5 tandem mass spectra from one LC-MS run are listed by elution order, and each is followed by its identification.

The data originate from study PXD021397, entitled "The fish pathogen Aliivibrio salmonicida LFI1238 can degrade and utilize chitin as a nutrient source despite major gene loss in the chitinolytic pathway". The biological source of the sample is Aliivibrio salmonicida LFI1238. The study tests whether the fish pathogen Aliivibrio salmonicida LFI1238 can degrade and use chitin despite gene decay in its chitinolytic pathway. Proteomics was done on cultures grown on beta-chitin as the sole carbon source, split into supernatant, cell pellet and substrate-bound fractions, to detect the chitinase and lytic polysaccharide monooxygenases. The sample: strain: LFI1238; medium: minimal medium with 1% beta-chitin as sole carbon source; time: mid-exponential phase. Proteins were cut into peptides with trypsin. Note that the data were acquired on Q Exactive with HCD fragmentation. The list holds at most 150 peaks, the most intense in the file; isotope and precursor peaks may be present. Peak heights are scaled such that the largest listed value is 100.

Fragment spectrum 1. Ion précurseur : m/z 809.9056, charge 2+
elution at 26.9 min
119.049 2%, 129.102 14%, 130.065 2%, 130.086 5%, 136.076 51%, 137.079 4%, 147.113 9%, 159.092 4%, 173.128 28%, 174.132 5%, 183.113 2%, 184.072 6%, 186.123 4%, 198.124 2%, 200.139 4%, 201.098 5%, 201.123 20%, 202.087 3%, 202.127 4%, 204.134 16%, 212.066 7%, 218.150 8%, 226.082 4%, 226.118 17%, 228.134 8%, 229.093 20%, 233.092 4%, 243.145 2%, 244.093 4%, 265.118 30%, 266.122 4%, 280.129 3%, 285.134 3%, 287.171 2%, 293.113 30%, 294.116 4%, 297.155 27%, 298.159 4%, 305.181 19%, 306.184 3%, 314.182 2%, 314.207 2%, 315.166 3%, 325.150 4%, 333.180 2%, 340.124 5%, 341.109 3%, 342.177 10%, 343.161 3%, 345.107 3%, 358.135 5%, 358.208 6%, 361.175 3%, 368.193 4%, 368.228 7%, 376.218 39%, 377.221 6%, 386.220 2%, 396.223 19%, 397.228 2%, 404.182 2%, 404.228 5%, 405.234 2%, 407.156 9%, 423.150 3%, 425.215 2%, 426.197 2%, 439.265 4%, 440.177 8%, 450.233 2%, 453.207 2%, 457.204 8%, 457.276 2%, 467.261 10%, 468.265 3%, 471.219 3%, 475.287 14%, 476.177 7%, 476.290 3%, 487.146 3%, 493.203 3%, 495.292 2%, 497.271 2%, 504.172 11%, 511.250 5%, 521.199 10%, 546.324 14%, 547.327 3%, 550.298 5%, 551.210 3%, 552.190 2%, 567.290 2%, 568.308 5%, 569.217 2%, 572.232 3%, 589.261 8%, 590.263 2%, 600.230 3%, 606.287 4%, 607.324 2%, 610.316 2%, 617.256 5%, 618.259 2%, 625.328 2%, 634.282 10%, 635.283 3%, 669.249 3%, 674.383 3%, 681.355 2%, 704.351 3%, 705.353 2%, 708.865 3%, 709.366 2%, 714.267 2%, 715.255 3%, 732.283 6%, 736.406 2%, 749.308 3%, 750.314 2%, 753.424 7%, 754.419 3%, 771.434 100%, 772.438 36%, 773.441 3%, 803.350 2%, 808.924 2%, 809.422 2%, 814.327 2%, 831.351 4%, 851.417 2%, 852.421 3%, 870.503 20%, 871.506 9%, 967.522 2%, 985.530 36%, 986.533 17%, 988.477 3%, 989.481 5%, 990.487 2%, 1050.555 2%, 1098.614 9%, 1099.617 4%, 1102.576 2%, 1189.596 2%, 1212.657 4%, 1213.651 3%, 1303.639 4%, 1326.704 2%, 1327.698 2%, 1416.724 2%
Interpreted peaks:
147.113: y1
204.134: y2
305.181: y3
376.218: y4
475.287: y5
546.324: y6
674.383: y7
771.434: y8
386.220: y8++
870.503: y9
985.530: y10
1098.614: y11
1212.657: y12
1326.704: y13
293.113: b2
407.156: b3
521.199: b4
634.282: b5
749.308: b6
129.102: y1-H2O
130.086: y1-NH3
186.123: y2-H2O
287.171: y3-H2O
358.208: y4-H2O
457.276: y5-H2O
753.424: y8-H2O
967.522: y10-H2O
504.172: b4-NH3
617.256: b5-NH3
732.283: b6-NH3
831.351: b7-NH3
265.118: a2
493.203: a4
606.287: a5
198.124: PQ-CO internal
200.139: NL-CO internal
201.098: NN-CO internal
226.082: EN-H2O internal
226.118: PQ internal
228.134: NL internal
229.093: NN internal
244.093: EN internal
297.155: PQA internal
340.124: ENN-H2O internal
342.177: NNL internal
343.161: NLD internal
358.135: ENN internal
396.223: VPQA internal
457.204: NNLD internal
467.261: PQAVA internal
471.219: ENNL internal
568.308: PQAVAT internal
136.076: imm Y
137.079: imm Y 13C
266.122: a2 13C
294.116: b2 13C
298.159: PQA internal 13C
306.184: y3 13C
377.221: y4 13C
397.228: VPQA internal 13C
468.265: PQAVA internal 13C
476.290: y5 13C
547.327: y6 13C
618.259: b5-NH3 13C
635.283: b5 13C
750.314: b6 13C
772.438: y8 13C
773.441: y8 13C2
871.506: y9 13C
986.533: y10 13C
1099.617: y11 13C
1213.651: y12 13C
1327.698: y13 13C
Suggested sequence: YENNLDVPQAVATGK
Estimated confidence: very high, 99%
Alternative assignments: -
Species: Aliivibrio salmonicida; Measured neutral mass: 1617.797 Da
Probably co-isolated: TVINSIHFHYWAK/2 at m/z 808.42, with b2 201.123, y2 218.150, b3 314.207, y3 404.228, y4 567.290, y5 704.351, y6 851.417, y7 988.477

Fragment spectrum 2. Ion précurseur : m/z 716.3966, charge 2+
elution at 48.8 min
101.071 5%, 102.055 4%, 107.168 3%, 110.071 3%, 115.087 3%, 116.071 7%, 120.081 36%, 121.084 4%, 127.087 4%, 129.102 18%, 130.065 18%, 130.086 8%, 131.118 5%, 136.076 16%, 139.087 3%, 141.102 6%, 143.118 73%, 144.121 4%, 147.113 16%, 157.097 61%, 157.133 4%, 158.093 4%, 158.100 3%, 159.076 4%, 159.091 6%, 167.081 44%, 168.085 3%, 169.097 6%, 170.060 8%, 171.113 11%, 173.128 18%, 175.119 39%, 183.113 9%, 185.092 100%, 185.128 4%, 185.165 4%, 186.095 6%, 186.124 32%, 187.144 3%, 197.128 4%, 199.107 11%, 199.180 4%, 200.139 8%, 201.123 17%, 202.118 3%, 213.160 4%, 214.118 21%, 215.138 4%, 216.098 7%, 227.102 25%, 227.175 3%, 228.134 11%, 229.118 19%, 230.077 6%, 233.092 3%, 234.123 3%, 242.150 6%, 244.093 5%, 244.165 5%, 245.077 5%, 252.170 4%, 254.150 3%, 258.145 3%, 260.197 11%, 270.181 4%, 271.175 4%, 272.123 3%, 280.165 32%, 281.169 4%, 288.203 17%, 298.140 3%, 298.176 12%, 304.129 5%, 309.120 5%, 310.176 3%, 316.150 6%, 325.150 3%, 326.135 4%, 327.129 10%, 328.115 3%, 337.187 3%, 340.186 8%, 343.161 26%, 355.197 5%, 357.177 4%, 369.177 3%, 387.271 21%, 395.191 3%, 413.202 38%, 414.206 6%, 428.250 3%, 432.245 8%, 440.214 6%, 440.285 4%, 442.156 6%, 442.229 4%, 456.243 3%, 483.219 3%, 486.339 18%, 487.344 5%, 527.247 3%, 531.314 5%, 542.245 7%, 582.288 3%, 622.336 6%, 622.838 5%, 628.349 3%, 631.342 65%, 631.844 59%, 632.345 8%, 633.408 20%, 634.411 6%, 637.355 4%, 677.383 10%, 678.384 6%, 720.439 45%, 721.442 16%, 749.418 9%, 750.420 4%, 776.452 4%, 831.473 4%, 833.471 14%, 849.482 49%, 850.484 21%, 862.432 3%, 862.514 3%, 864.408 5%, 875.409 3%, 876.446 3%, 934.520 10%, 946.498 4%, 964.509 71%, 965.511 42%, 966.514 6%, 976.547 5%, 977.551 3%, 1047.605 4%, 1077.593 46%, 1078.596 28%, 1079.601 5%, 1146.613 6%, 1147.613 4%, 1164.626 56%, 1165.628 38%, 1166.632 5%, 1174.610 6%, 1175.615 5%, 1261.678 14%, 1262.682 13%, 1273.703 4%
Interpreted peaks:
175.119: y1
288.203: y2
387.271: y3
486.339: y4
633.408: y5
720.439: y6
849.482: y7
964.509: y8
1077.593: y9
1164.626: y10
1261.678: y11
631.342: y11++
171.113: b2
355.197: b4
158.093: y1-NH3
271.175: y2-NH3
831.473: y7-H2O
946.498: y8-H2O
1146.613: y10-H2O
622.336: y11-H2O++
337.187: b4-H2O
143.118: a2
157.097: PS-CO internal
167.081: PS-H2O internal
173.128: SL-CO internal
183.113: SL-H2O internal
185.092: PS internal
185.165: VI-CO internal
201.123: SL internal
213.160: VI internal
229.118: LD internal
245.077: DE internal
280.165: IPS-H2O internal
298.140: SLD-H2O internal
298.176: IPS internal
316.150: SLD internal
413.202: PSLD internal
542.245: PSLDE internal
102.055: imm E
120.081: imm F
121.084: imm F 13C
144.121: a2 13C
158.100: PS-CO internal 13C
168.085: PS-H2O internal 13C
186.095: PS internal 13C
281.169: IPS-H2O internal 13C
414.206: PSLD internal 13C
487.344: y4 13C
622.838: y11-H2O++ 13C
631.844: y11++ 13C
632.345: y11++ 13C2
634.411: y5 13C
721.442: y6 13C
850.484: y7 13C
965.511: y8 13C
966.514: y8 13C2
1078.596: y9 13C
1079.601: y9 13C2
1147.613: y10-H2O 13C
1165.628: y10 13C
1166.632: y10 13C2
1262.682: y11 13C
Suggested sequence: GIPSLDESFVVIR
Estimated confidence: very high, 99%
Alternative assignments: -
Species: Aliivibrio salmonicida; Measured neutral mass: 1430.779 Da

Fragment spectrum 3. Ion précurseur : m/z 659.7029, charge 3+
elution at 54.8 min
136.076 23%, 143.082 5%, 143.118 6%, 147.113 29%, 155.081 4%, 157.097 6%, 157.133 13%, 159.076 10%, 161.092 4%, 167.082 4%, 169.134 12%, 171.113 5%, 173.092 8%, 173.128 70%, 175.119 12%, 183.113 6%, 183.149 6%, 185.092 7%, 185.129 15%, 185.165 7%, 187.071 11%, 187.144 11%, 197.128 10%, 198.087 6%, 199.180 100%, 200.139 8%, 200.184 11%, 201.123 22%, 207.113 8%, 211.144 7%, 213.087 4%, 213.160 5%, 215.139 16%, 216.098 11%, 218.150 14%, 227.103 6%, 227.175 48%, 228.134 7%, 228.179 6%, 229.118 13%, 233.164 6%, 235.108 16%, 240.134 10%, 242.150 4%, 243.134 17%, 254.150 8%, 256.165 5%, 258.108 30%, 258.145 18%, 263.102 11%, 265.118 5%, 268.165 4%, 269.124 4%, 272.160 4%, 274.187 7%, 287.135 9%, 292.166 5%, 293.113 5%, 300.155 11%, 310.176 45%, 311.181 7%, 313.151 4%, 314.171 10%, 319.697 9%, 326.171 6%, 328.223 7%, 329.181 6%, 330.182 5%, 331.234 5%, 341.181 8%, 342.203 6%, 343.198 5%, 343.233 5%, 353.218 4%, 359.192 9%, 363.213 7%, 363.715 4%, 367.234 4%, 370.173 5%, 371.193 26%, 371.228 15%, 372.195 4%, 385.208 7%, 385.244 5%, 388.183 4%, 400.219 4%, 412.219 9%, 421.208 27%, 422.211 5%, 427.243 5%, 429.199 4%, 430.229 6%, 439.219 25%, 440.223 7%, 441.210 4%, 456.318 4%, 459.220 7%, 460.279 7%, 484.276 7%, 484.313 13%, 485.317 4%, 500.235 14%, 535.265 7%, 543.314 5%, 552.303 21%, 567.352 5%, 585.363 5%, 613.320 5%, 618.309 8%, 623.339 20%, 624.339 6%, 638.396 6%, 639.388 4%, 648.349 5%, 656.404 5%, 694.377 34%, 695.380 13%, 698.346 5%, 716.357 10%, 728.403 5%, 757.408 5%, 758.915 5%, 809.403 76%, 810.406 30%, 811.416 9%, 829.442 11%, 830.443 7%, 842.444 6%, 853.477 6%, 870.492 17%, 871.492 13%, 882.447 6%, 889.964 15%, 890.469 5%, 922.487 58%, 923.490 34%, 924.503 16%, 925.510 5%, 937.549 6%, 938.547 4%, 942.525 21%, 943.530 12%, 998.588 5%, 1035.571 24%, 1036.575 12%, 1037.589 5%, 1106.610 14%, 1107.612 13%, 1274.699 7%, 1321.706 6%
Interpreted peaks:
147.113: y1
310.176: y2
439.219: y3
552.303: y4
623.339: y5
694.377: y6
809.403: y7
922.487: y8
1035.571: y9
1106.610: y10
1321.706: y12
227.175: b2
328.223: b3
385.244: b4
484.313: b5
585.363: b6
656.404: b7
942.525: b10
292.166: y2-H2O
421.208: y3-H2O
367.234: b4-H2O
567.352: b6-H2O
853.477: b9-H2O
199.180: a2
456.318: a5
143.082: AA internal
155.081: TA-H2O internal
157.097: GV internal
157.133: AL-CO internal
159.076: TG internal
173.092: TA internal
185.129: AL internal
187.071: DA internal
187.144: IT-CO internal
197.128: IT-H2O internal
198.087: SQ-H2O internal
215.139: IT internal
216.098: SQ internal
229.118: ID internal
240.134: TGV-H2O internal
243.134: IE internal
254.150: ITG-H2O internal
256.165: AAI internal
258.108: DAA internal
258.145: TGV internal
265.118: EY-CO internal
269.124: ASQ-H2O internal
272.160: ITG internal
287.135: ASQ internal
293.113: EY internal
300.155: IDA internal
314.171: AIE internal
329.181: GVTA internal
342.203: LID internal
359.192: TGVT internal
371.193: IDAA internal
371.228: ITGV internal
385.208: AAIE internal
388.183: TASQ internal
400.219: SQAL internal
136.076: imm Y
200.184: a2 13C
228.179: b2 13C
311.181: y2 13C
372.195: IDAA internal 13C
422.211: y3-H2O 13C
440.223: y3 13C
485.317: b5 13C
624.339: y5 13C
695.380: y6 13C
810.406: y7 13C
811.416: y7 13C2
923.490: y8 13C
943.530: b10 13C
1036.575: y9 13C
1107.612: y10 13C
Suggested sequence: IITGVTASQALIDAAIEYK
Estimated confidence: very high, 99%
Alternative assignments: -
Species: Aliivibrio salmonicida; Measured neutral mass: 1976.087 Da
Probably co-isolated: SLKPETTPSFGTLVQLGHAVIELAK/4 at m/z 659.87, with b2 201.123, y2 218.150, y3 331.234, y4 460.279, b7 757.408, y9 937.549

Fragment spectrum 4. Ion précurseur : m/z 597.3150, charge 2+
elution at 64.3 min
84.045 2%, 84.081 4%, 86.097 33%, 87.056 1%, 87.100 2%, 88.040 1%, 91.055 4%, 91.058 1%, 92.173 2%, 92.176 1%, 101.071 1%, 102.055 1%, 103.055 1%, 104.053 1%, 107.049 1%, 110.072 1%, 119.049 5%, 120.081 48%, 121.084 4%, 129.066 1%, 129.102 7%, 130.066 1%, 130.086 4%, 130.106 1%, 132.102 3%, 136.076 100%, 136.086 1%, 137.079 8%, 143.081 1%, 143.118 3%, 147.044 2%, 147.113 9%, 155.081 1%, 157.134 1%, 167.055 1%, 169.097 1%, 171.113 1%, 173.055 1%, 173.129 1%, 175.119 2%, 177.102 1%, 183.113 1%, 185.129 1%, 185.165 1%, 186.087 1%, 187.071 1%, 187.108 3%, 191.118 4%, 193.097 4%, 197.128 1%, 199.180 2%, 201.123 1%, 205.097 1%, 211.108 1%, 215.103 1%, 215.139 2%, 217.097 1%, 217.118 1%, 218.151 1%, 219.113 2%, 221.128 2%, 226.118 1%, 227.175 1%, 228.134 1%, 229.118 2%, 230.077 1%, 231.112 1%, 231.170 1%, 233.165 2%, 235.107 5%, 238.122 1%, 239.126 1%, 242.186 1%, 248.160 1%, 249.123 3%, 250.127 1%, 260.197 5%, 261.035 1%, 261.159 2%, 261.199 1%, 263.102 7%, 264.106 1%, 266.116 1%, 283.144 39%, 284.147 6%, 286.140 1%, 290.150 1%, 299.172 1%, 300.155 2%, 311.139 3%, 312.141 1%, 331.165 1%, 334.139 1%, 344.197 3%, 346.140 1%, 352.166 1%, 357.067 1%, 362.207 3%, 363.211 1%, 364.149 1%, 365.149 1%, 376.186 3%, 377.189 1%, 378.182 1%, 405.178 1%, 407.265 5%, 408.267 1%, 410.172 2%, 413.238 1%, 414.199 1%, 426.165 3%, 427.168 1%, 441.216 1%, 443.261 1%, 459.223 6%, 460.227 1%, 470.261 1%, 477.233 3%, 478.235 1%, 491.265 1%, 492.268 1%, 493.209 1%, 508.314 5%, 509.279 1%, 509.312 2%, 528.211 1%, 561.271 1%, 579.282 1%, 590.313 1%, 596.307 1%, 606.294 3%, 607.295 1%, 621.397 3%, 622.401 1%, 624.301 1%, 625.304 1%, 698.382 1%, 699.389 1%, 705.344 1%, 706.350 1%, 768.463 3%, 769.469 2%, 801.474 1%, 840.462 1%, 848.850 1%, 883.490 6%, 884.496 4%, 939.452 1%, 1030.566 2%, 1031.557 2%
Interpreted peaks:
147.113: y1
260.197: y2
407.265: y3
508.314: y4
621.397: y5
768.463: y6
883.490: y7
1030.566: y8
311.139: b2
426.165: b3
129.102: y1-H2O
130.086: y1-NH3
242.186: y2-H2O
283.144: a2
197.128: LT-H2O internal
215.139: LT internal
221.128: TF-CO internal
231.112: TF-H2O internal
233.165: FL-CO internal
235.107: FD-CO internal
249.123: TF internal
261.159: FL internal
263.102: FD internal
344.197: FLT-H2O internal
362.207: FLT internal
376.186: DFL internal
410.172: FDF internal
477.233: DFLT internal
509.279: FLTF internal
84.081: imm K-NH3
86.097: imm L/I
88.040: imm D
120.081: imm F
136.076: imm Y
87.100: imm L/I 13C
121.084: imm F 13C
130.106: y1-H2O 13C
137.079: imm Y 13C
250.127: TF internal 13C
261.199: y2 13C
264.106: FD internal 13C
284.147: a2 13C
312.141: b2 13C
363.211: FLT internal 13C
377.189: DFL internal 13C
408.267: y3 13C
427.168: b3 13C
478.235: DFLT internal 13C
622.401: y5 13C
769.469: y6 13C
884.496: y7 13C
Suggested sequence: YFDFLTFLK
Estimated confidence: very high, 99%
Alternative assignments: -
Species: Aliivibrio salmonicida; Measured neutral mass: 1192.615 Da

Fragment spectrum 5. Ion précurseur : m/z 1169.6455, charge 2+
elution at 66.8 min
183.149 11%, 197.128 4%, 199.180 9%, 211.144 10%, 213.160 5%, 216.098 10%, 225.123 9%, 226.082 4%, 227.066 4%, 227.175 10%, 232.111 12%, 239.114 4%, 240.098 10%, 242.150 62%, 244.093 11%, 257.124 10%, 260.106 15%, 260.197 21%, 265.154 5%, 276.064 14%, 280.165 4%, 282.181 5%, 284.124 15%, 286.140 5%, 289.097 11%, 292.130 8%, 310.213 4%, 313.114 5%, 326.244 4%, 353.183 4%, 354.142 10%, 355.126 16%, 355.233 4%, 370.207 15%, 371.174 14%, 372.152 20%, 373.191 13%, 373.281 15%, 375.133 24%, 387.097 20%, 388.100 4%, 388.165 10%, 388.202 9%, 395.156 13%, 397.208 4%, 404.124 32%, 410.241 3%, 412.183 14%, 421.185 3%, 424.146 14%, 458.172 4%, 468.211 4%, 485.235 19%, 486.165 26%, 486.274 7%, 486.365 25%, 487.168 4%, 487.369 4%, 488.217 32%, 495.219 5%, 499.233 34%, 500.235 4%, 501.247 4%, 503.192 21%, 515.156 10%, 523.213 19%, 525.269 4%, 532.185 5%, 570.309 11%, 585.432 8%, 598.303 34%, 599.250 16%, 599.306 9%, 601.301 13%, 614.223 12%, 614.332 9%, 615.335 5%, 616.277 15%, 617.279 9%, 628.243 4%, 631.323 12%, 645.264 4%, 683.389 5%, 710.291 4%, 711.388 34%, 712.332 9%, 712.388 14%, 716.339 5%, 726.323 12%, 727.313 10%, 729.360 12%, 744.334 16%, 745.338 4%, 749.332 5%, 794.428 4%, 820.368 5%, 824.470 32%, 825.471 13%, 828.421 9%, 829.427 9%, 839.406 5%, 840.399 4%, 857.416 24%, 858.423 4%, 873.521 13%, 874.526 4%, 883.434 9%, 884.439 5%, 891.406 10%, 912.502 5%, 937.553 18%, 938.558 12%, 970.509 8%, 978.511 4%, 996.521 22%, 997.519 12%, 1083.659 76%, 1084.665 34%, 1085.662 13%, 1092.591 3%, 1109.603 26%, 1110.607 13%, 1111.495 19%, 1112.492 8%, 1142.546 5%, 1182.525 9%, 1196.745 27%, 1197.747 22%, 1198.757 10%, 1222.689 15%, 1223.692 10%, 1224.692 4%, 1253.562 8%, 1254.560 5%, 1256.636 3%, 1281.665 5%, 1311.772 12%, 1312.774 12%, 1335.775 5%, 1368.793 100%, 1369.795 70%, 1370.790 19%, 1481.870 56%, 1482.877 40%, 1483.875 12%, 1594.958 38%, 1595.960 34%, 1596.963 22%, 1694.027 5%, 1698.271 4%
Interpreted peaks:
260.197: y2
373.281: y3
486.365: y4
585.432: y5
873.521: y7
1083.659: y9
1196.745: y10
1311.772: y11
1368.793: y12
1481.870: y13
1594.958: y14
1694.027: y15
242.150: b2
370.207: b3
485.235: b4
645.264: b5
744.334: b6
857.416: b7
970.509: b8
1142.546: b10
225.123: b2-NH3
353.183: b3-NH3
468.211: b4-NH3
628.243: b5-NH3
726.323: b6-H2O
727.313: b6-NH3
839.406: b7-H2O
716.339: a6
829.427: a7
286.140: LGD internal
326.244: VLL internal
371.174: PLC[Carbamidomethyl] internal
372.152: QQD internal
373.191: C[Carbamidomethyl]VL internal
375.133: DC[Carbamidomethyl]V internal
388.165: C[Carbamidomethyl]QV internal
404.124: QDC[Carbamidomethyl] internal
486.274: C[Carbamidomethyl]VLL internal
488.217: DC[Carbamidomethyl]VL internal
499.233: PLC[Carbamidomethyl]Q internal
501.247: LC[Carbamidomethyl]QV internal
503.192: QDC[Carbamidomethyl]V internal
532.185: QQDC[Carbamidomethyl] internal
598.303: PLC[Carbamidomethyl]QV internal
711.388: PLC[Carbamidomethyl]QVL internal
487.369: y4 13C
500.235: PLC[Carbamidomethyl]Q internal 13C
599.306: PLC[Carbamidomethyl]QV internal 13C
712.388: PLC[Carbamidomethyl]QVL internal 13C
745.338: b6 13C
858.423: b7 13C
874.526: y7 13C
1084.665: y9 13C
1085.662: y9 13C2
1197.747: y10 13C
1198.757: y10 13C2
1312.774: y11 13C
1369.795: y12 13C
1370.790: y12 13C2
1482.877: y13 13C
1483.875: y13 13C2
1595.960: y14 13C
1596.963: y14 13C2
Suggested sequence: LQQDC[Carbamidomethyl]VLLGDLPLC[Carbamidomethyl]QVLLIK
Estimated confidence: very high, 99%
Alternative assignments: -
Species: Aliivibrio salmonicida; Measured neutral mass: 2337.276 Da